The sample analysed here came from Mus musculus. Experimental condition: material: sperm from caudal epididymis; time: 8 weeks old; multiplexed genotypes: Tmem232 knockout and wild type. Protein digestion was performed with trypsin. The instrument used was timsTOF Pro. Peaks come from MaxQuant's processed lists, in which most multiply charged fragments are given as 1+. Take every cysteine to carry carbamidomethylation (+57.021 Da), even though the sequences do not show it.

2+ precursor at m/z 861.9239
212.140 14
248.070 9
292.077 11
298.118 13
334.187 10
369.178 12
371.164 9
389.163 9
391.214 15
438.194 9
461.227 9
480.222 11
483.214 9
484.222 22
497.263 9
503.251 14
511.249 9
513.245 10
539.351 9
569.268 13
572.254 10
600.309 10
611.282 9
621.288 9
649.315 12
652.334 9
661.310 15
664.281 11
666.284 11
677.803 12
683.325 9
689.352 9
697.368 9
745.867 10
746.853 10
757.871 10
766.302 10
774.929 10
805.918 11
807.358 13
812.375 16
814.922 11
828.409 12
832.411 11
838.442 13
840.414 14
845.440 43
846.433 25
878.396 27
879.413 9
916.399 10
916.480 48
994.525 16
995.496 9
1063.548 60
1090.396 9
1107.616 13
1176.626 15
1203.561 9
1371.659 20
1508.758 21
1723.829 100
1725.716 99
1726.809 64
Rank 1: LGESCIFAPANVTSEK [probable]
Mods: only the fixed ones | Calculated monoisotopic mass: 1721.8294 Da | Bond coverage: 4 of 15 | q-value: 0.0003 | Species: Mus musculus | Measured neutral mass: 1721.833 Da | Order taken from the database: L1-C5, P9-K16
Peaks accounted for:
845.440  y8
916.480  y9 +A
1063.548  y10 +F
1176.626  y11 +I
807.358  b7
878.396  b8 +A
828.409  y8-NH3
369.178  b4-H2O